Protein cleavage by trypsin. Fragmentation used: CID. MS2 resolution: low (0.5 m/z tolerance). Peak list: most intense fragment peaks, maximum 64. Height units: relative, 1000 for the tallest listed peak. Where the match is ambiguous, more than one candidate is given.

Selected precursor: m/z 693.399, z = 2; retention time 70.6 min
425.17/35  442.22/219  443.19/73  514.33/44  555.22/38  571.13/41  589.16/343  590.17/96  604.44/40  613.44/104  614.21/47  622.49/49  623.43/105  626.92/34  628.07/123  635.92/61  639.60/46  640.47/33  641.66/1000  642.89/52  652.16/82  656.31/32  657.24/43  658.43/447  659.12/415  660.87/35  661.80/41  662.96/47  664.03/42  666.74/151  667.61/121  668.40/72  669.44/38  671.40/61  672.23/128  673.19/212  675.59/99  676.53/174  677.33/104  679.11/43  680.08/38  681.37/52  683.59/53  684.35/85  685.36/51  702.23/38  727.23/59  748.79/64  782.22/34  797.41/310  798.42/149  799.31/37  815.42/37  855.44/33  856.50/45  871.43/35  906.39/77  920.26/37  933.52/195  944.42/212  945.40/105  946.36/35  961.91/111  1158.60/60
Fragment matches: b4 (589.16), y7 (797.41), y4 (442.22), b7 (944.42), b7 isotope (945.40), b4 isotope (590.17), y4 isotope (443.19), b5 (702.23), b6 (815.42), y4-NH3 (425.17)
What it could be:
- [Carbamidomethyl]-RFLDLLEPLGR | 20%
- RFLD[Carbamidomethyl]LLEPLGR | 10%
- anything else | 70%
Same sequence; the site is what is uncertain.
Measured neutral mass: 1384.783 Da